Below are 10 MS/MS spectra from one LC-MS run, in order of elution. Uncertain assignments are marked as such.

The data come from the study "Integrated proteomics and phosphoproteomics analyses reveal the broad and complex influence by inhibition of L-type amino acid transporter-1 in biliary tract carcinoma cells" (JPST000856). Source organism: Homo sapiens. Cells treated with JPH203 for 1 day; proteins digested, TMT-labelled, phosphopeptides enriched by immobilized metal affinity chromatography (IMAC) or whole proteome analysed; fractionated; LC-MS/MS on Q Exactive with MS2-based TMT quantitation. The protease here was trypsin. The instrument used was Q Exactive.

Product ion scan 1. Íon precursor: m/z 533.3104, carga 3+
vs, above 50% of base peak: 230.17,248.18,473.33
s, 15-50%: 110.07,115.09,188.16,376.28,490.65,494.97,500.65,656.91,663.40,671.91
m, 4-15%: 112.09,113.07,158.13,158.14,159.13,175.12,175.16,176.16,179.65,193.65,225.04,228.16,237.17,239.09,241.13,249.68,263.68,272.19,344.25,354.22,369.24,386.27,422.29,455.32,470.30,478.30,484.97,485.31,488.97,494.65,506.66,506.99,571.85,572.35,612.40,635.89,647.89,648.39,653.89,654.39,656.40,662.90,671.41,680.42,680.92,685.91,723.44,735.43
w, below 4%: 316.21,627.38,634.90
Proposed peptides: {"(+229.16)-RTS(+79.97)TLTRPK(+229.16)": "45%", "(+229.16)-RTST(+79.97)LTRPK(+229.16)": "25%", "(+229.16)-RT(+79.97)STLTRPK(+229.16)": "20%"}
From protein: SH3 and PX domain-containing protein 2A (SH3PXD2A, Q5TCZ1)
Residues: 513-521
Species: Homo sapiens
Neutral mass: 1596.909 Da
Fragment assignments under the best match: y1 (376.28), y2 (473.33), y2(2+) (237.17), y5(2+) (422.29), b1 (386.27), y2-H2O (455.32), y3-NH3 (612.40), b2-NH3 (470.30), prec-H3PO4(3+) (500.65), immonium R-NH3 (112.09), tag ion (230.17)

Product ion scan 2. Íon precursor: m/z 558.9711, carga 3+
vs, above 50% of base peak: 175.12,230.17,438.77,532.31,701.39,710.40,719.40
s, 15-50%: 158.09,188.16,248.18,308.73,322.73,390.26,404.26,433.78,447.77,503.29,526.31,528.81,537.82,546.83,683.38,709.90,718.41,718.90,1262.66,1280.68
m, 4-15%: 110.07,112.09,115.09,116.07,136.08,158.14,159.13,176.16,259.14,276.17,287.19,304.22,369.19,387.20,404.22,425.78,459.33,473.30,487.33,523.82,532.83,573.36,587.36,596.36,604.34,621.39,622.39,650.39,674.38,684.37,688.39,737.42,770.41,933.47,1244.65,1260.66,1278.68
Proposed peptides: {"(+229.16)-GK(+229.16)YS(+79.97)PTVQTR": "99%"}
From protein: Periplakin (PPL, O60437)
Residues: 11-20
Species: Homo sapiens
Neutral mass: 1673.891 Da
Fragment assignments: y1 (175.12), y2 (276.17), y3 (404.22), y4 (503.29), y5 (604.34), y6 (701.39), b1 (287.19), b2(2+) (322.73), b3(2+) (404.26), y1-NH3 (158.09), y2-NH3 (259.14), y3-NH3 (387.20), y6-H2O (683.38), y6-NH3 (684.37), y7-H3PO4 (770.41), y8-H3PO4 (933.47), b4-H3PO4(2+) (438.77), b6-H3PO4(2+) (537.82), b7-H3PO4(2+) (587.36), prec-H3PO4(3+) (526.31), immonium R-NH3 (112.09), immonium Y (136.08), tag ion (230.17)

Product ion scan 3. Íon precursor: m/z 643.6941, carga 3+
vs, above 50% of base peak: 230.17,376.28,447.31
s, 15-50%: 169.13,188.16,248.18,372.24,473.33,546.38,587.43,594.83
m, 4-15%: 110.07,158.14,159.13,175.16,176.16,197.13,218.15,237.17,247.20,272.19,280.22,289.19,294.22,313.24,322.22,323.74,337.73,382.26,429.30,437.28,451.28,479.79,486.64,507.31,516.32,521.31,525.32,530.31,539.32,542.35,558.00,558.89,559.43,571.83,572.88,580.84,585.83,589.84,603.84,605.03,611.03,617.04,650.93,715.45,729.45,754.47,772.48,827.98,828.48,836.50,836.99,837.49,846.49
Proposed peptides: {"(+229.16)-K(+229.16)SS(+79.97)GTGTEPVAK(+229.16)": "90%", "(+229.16)-K(+229.16)S(+79.97)SGTGTEPVAK(+229.16)": "5%"}
From protein: Aftiphilin (AFTPH, Q6ULP2)
Residues: 516-527
Species: Homo sapiens
Neutral mass: 1928.060 Da
Fragment assignments under the best match: y1 (376.28), y2 (447.31), y3 (546.38), y4(2+) (322.22), y5 (772.48), b1 (587.43), b1(2+) (294.22), b2(2+) (337.73), y2-H2O (429.30), y5-H2O (754.47), b3-H3PO4(2+) (372.24), b5-H3PO4(2+) (451.28), b6-H3PO4(2+) (479.79), b7-H3PO4(2+) (530.31), b8-H3PO4(2+) (594.83), a1 (559.43), prec-H3PO4(3+) (611.03), tag ion (230.17)

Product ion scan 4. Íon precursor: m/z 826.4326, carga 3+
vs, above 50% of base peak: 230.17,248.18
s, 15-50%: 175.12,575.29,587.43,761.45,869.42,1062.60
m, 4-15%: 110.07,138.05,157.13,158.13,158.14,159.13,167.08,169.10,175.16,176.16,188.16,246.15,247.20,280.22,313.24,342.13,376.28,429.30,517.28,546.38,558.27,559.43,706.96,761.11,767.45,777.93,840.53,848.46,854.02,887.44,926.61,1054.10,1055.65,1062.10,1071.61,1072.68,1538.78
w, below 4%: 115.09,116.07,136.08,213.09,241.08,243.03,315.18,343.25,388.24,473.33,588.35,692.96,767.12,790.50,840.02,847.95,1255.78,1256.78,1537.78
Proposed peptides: {"(+229.16)-K(+229.16)PLEEK(+229.16)PS(+79.97)QPYS(+79.97)AR": "99%"}
From protein: Protocadherin Fat 1 (FAT1, Q14517)
Residues: 4346-4359
Species: Homo sapiens
Neutral mass: 2476.276 Da
Fragment assignments: y1 (175.12), y2 (246.15), b1 (587.43), b4 (926.61), b5 (1055.65), b6(2+) (706.96), y3-H3PO4 (315.18), y5-H3PO4 (575.29), b9-H3PO4(2+) (854.02), a1 (559.43), immonium Y (136.08), tag ion (230.17)

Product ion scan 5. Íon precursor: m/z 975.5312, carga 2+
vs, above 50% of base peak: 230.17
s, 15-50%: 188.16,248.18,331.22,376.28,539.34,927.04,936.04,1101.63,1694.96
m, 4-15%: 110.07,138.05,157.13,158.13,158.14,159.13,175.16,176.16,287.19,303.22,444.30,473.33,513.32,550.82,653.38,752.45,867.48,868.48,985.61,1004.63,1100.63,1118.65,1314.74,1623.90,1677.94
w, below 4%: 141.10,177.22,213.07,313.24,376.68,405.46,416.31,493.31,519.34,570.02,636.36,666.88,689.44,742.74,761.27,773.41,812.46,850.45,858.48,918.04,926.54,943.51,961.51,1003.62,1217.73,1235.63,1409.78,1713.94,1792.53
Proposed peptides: {"(+229.16)-TLS(+79.97)K(+229.16)DDVNYK(+229.16)": "99%"}
From protein: Phosphatidylserine synthase 1 (PTDSS1, P48651)
Residues: 9-18
Species: Homo sapiens
Neutral mass: 1949.048 Da
Fragment assignments: y1 (376.28), y2 (539.34), y3 (653.38), y4 (752.45), y5 (867.48), b1 (331.22), b2 (444.30), y3-NH3 (636.36), y5-NH3 (850.45), b3-H3PO4 (513.32), b5-H3PO4 (985.61), b5-H3PO4(2+) (493.31), b6-H3PO4 (1100.63), b6-H3PO4(2+) (550.82), a1 (303.22), a2 (416.31), prec-H3PO4(2+) (926.54), tag ion (230.17), b6-H3PO4 isotope (1101.63)

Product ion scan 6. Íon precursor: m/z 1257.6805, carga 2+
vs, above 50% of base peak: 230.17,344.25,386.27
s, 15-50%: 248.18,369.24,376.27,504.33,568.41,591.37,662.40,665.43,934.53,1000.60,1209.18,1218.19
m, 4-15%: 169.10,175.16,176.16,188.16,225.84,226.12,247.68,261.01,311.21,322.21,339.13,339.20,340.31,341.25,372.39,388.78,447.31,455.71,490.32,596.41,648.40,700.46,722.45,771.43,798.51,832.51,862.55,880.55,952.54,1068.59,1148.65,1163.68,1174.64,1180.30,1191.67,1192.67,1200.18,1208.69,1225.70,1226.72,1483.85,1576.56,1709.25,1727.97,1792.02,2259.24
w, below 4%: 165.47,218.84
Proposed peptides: {"(+229.16)-RPLSGPDVGT(+79.97)PQPAGLASGAK(+229.16)": "80%", "(+229.16)-RPLS(+79.97)GPDVGTPQPAGLASGAK(+229.16)": "20%"}
From protein: Serine/threonine-protein kinase PAK 4 (PAK4, O96013)
Residues: 178-198
Species: Homo sapiens
Neutral mass: 2513.346 Da
Fragment assignments under the best match: y1 (376.27), y2 (447.31), y3 (504.33), y4 (591.37), y5 (662.40), y7 (832.51), y9 (1000.60), y11 (1225.70), b1 (386.27), b3 (596.41), b7 (952.54), b4-H2O (665.43), b5-H2O (722.45), b7-H2O (934.53), b10-H3PO4 (1191.67), a3 (568.41), prec-H3PO4(2+) (1208.69), int(PA) (169.10), int(PQ) (226.12), int(PAGL) (339.20), tag ion (230.17), b10-H3PO4 isotope (1192.67)

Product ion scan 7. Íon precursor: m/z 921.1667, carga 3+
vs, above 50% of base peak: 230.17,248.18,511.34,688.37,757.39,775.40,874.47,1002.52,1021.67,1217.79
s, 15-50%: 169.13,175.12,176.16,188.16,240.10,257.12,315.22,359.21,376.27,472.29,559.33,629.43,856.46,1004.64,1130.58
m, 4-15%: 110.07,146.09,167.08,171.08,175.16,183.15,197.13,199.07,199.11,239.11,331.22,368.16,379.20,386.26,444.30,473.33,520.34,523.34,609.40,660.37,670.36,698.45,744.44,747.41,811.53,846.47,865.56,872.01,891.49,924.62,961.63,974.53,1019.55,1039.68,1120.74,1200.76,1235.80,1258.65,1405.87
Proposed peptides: {"(+229.16)-ELSESVQQQSTPVPLIS(+79.97)PK(+229.16)R": "99%"}
From protein: MYND-type zinc finger-containing chromatin reader ZMYND8 (ZMYND8, Q9ULU4)
Residues: 531-550
Species: Homo sapiens
Neutral mass: 2760.478 Da
Fragment assignments: y1 (175.12), y3 (629.43), y3(2+) (315.22), b1 (359.21), b2 (472.29), b3 (559.33), b4 (688.37), b5 (775.40), b6 (874.47), b7 (1002.52), b8 (1130.58), b9 (1258.65), y4-H3PO4 (698.45), y5-H3PO4 (811.53), y5-H2O (891.49), y6-H3PO4 (924.62), y7-H3PO4 (1021.67), y7-H3PO4(2+) (511.34), y8-H3PO4 (1120.74), y9-H3PO4 (1217.79), y9-H3PO4(2+) (609.40), y11-H3PO4 (1405.87), b4-H2O (670.36), b5-H2O (757.39), b6-H2O (856.46), a1 (331.22), a2 (444.30), a4 (660.37), a5 (747.41), a6 (846.47), a7 (974.53), int(PV-CO) (169.13), int(PV) (197.13), int(TP) (199.11), int(QQ) (257.12), int(PVPLI) (520.34), tag ion (230.17)

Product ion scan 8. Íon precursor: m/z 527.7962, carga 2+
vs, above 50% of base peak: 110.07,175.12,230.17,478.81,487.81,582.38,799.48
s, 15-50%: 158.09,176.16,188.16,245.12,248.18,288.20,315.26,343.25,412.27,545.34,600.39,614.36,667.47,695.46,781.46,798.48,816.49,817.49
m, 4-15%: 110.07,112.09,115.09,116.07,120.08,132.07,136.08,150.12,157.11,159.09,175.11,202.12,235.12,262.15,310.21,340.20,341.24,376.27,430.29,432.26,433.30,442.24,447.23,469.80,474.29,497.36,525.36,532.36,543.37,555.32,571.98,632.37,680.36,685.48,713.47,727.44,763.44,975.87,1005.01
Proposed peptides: {"(+229.16)-LS(+79.97)LGLSR": "99%"}
Neutral mass: 1053.578 Da
Fragment assignments: y1 (175.12), y2 (262.15), y4 (432.26), y5 (545.34), b1 (343.25), b4 (680.36), y1-H2O (157.11), y1-NH3 (158.09), y2-NH3 (245.12), y6-H3PO4 (614.36), b2-H3PO4 (412.27), b3-H3PO4 (525.36), b4-H3PO4 (582.38), b5-H3PO4 (695.46), a1 (315.26), prec-H3PO4(2+) (478.81), immonium R-NH3 (112.09), tag ion (230.17)

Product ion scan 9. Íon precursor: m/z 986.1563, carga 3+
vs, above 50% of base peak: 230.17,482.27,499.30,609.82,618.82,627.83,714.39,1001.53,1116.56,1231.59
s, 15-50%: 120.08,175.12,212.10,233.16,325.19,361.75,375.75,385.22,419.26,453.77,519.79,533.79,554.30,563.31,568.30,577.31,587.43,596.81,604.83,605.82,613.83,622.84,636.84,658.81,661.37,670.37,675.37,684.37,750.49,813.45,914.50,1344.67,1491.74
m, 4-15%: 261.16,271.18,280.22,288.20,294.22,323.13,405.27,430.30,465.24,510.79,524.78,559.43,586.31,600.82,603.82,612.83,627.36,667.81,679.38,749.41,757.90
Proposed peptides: {"(+229.16)-K(+229.16)YSS(+79.97)C(+57.02)STIFLDDSTVSQPNLR": "90%"}
From protein: Cyclin-Y-like protein 1 (CCNYL1, Q8N7R7)
Residues: 119-139
Species: Homo sapiens
Neutral mass: 2955.447 Da
Fragment assignments: y1 (175.12), y2 (288.20), y4 (499.30), y5 (627.36), y6 (714.39), y7 (813.45), y8 (914.50), y9 (1001.53), y10 (1116.56), y11 (1231.59), y12 (1344.67), y13 (1491.74), b1 (587.43), b1(2+) (294.22), b2 (750.49), b2(2+) (375.75), b3(2+) (419.26), y2-NH3 (271.18), y3-NH3 (385.22), y4-NH3 (482.27), b4-H3PO4(2+) (453.77), b5-H3PO4(2+) (533.79), b6-H3PO4(2+) (577.31), b7-H3PO4(2+) (627.83), b7-H2O(2+) (667.81), b8-H3PO4(2+) (684.37), b9-H3PO4(2+) (757.90), a1 (559.43), int(PN) (212.10), int(IF-CO) (233.16), int(IF) (261.16), int(PNL) (325.19), immonium F (120.08), tag ion (230.17)

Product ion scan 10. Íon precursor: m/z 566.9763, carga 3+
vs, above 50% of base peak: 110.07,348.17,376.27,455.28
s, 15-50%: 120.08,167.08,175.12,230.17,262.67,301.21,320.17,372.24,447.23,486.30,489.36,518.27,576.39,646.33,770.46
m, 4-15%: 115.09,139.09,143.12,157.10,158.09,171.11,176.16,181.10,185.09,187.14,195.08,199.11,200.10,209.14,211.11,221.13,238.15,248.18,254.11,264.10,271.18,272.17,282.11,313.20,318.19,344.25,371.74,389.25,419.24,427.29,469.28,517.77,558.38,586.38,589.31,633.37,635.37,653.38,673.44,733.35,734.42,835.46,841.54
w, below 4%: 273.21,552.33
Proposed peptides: {"(+229.16)-AAT(+79.97)PTLTTFPTIR": "90%"}
From protein: Coiled-coil domain-containing protein 71L (CCDC71L, Q8N9Z2)
Residues: 183-195
Species: Homo sapiens
Neutral mass: 1697.907 Da
Fragment assignments: y1 (175.12), y3 (389.25), y4 (486.30), y5 (633.37), y6 (734.42), y7 (835.46), b1 (301.21), b2 (372.24), y1-NH3 (158.09), y2-NH3 (271.18), y4-NH3 (469.28), b3-H3PO4 (455.28), b4-H3PO4 (552.33), b5-H3PO4 (653.38), b5-H2O (733.35), a1 (273.21), a2 (344.25), immonium F (120.08), tag ion (230.17)